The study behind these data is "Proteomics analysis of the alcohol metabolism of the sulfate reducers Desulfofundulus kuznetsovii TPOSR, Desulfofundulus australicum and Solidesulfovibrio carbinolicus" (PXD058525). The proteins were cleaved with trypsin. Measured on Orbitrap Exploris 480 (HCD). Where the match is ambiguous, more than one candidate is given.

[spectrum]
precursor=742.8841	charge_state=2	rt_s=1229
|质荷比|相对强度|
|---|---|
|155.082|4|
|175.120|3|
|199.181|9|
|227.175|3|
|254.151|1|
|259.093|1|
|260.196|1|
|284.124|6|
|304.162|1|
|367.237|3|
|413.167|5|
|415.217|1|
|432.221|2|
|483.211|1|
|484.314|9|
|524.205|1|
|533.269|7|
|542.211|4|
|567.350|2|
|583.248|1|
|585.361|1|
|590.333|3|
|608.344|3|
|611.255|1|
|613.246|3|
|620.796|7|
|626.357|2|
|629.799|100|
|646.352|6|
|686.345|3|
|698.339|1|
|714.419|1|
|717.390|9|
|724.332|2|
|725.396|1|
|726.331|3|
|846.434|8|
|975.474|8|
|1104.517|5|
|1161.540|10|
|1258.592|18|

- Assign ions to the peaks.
  y1 +R: 175.120
y2 +E: 304.162
y3 +Q: 432.221
y4 +T: 533.269
y5 +L: 646.352
y6 +A: 717.390
y7 +E: 846.434
y8 +E: 975.474
y9 +E: 1104.517
y10 +G: 1161.540
y11 +P: 1258.592
y11(2+): 629.799
y12(2+) +L: 686.345
b2 +LL: 227.175
y11-H2O(2+): 620.796
a2: 199.181
internal-PG: 155.082
internal-EE: 259.093
internal-PGE: 284.124
internal-PGEE: 413.167
internal-EALT: 415.217
internal-PGEEE: 542.211
internal-PGEEEA: 613.246

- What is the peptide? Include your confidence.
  {"LLPGEEEALTQER": "99%"}

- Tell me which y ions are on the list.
  y1, y2, y3, y4, y5, y6, y7, y8, y9, y10, y11 and y12.

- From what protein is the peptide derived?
  DNA repair protein RecN (SAMN02745219_02221, A0A1M6I6M8, Desulfofundulus thermosubterraneus), residues 204 to 216.